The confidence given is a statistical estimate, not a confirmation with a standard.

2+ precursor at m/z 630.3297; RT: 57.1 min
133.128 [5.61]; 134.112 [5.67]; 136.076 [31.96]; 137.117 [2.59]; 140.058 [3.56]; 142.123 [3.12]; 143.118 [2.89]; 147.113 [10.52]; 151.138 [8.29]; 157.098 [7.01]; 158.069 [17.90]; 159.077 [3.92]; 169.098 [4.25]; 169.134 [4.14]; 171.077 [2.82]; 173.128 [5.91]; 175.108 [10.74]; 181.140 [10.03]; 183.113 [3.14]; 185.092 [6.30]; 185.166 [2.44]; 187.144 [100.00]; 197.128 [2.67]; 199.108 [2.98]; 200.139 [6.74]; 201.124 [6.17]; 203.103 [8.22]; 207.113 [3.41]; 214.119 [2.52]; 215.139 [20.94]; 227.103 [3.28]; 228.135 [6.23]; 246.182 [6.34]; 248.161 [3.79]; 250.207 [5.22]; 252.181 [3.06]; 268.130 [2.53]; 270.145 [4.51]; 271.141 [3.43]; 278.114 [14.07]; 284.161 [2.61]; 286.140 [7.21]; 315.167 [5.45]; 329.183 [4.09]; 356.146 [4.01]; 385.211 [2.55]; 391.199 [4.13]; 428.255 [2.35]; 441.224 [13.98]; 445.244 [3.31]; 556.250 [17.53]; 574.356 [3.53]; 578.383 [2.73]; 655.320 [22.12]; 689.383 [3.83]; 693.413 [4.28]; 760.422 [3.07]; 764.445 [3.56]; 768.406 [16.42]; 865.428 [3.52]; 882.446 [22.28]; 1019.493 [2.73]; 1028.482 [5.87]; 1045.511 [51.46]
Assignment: TIYNLVDMER(+6.02) 90%
PTMs: a heavy SILAC label on R10
Formula: C48[13C]6H88N14O18S
Matched intensity: 61%
Protein match: Integrator complex subunit 13 (INTS13, Q9NVM9)
Stretches of unproven order: T1-I2, M8-E9
What each peak is: imm(Y) (136.076); y1 (181.140); a2 (187.144); b2-H2O (197.128); int NL-CO (200.139); b2 (215.139); int NL (228.135); int YN (278.114); int IYN (391.199); y3 (441.224); y4 (556.250); y5 (655.320); y6 (768.406); y7-NH3 (865.428); y7 (882.446); y8-NH3 (1028.482); y8 (1045.511)

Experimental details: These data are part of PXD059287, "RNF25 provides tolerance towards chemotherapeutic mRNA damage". Sampled organism(s): Homo sapiens. Sample details: strain: HAP1; material: cells; dose: 5 µM; time: 4 hours; extract: diGly (ubiquitin remnant) peptide enrichment. Digestion protease: trypsin. Precursors were fragmented using HCD; instrument: Q Exactive Plus.